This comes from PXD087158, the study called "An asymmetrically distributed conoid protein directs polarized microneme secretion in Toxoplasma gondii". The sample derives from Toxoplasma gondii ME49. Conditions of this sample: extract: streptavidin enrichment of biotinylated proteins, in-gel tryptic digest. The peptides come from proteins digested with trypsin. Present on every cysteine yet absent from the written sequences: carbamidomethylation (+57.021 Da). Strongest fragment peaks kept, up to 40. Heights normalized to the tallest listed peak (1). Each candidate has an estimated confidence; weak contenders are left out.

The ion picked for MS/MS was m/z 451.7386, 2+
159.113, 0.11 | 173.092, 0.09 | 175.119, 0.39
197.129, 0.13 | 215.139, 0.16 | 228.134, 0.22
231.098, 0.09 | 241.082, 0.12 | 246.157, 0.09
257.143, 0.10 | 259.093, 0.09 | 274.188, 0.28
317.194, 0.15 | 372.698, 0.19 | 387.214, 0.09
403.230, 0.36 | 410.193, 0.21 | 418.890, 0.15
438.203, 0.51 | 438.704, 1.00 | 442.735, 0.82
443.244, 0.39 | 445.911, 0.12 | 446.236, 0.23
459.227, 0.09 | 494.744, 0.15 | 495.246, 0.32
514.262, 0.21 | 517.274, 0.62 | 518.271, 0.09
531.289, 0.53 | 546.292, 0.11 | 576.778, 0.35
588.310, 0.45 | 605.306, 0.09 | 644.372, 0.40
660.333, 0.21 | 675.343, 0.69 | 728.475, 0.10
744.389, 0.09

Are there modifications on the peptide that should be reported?
Negative.

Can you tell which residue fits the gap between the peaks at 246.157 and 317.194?
Measured gap 71.037 versus residue mass 71.037: a match to alanine (A).

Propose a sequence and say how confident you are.
GGLSAAEAAR
Probability correct: 0.99

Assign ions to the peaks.
175.119 y1; 246.157 y2; 317.194 y3; 446.236 y4; 517.274 y5; 588.310 y6; 675.343 y7; 228.134 b3; 442.735 p-H2O²⁺

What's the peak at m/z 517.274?
m/z 517.274 is y5: the last 5 residues (AEAAR), charge 1+.

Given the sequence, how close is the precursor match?
The theoretical m/z is 451.7381, which gives an error of +1.0 ppm.

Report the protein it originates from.
Membrane protein, putative (TGME49_281950, A0A125YPJ3), residues 250 to 259.

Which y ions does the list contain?
y1, y2, y3, y4, y5, y6 and y7.